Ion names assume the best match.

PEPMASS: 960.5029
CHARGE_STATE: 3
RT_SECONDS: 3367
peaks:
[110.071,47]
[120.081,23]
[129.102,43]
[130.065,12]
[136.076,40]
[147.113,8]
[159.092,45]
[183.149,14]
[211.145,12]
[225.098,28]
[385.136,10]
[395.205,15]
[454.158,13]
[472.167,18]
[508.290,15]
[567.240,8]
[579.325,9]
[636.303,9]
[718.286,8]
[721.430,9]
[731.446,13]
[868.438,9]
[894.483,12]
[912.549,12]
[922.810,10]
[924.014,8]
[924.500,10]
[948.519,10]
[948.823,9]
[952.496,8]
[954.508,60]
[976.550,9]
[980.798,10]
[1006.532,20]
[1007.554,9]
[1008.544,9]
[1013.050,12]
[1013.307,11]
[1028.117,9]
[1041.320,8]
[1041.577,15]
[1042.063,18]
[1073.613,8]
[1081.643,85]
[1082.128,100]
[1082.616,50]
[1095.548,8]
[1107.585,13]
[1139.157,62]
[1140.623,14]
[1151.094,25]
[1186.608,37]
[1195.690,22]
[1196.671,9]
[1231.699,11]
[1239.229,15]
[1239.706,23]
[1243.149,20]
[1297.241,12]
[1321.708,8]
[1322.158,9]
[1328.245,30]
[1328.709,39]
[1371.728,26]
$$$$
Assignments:
- y17(2+), 1006.532
- y18(2+), 1042.063
- y19(2+), 1107.585
- y20(2+), 1151.094
- y21(2+), 1186.608
- y22(2+), 1243.149
- y25(2+), 1371.728
- b2, 225.098
- b4, 395.205
- b5, 508.290
- b6, 579.325
- b9, 868.438
- precursor-H2O(3+), 954.508
- imm(H), 110.071
- imm(F), 120.081
- imm(Y), 136.076
Interpretation: HSGLLASMAPEFLETLLQSAAAYRFR
Est. probability: 90%
Modifications: none
Formula: C130H203N35O37S
Calculated mass: 2878.4800 Da
Mass error: +2.4 ppm
Intensity explained: 31%
Bond coverage: 8 of 25
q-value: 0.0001
Taxon: Akkermansia muciniphila

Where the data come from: Sample species: Akkermansia muciniphila ATCC BAA-835. Sample conditions: strain: MucT (ATCC BAA-835); material: cells; medium: basal medium; treatment: vehicle control; time: 12 h. Enzymatic digestion was performed using trypsin. Which instrument and fragmentation? Orbitrap Exploris 480 and HCD.